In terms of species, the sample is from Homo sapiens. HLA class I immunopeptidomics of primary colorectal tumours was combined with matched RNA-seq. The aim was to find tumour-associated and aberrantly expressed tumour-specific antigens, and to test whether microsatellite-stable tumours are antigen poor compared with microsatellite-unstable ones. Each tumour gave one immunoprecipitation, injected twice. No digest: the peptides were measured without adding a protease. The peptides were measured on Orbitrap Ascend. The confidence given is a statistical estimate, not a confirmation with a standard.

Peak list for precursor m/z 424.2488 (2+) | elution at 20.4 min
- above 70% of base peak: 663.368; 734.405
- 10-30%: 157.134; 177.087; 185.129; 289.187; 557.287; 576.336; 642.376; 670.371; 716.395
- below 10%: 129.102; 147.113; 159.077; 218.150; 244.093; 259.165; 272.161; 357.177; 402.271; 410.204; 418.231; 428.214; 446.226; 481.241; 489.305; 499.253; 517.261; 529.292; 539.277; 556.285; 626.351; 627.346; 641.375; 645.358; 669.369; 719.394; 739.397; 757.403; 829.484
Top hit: IASSSIAAK (prob. 0.99)
Modified residues: none | Elemental formula: C36H66N10O13 | Matched intensity: 70% | Cleavages seen: 8 of 8 | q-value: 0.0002 | Order taken from the database: none
Peak identities:
147.113 y1
218.150 y2
289.187 y3
402.271 y4
489.305 y5
576.336 y6
663.368 y7
734.405 y8
185.129 b2
272.161 b3
446.226 b5
129.102 y1-H2O
645.358 y7-H2O
716.395 y8-H2O
428.214 b5-H2O
157.134 a2
418.231 a5
159.077 int AS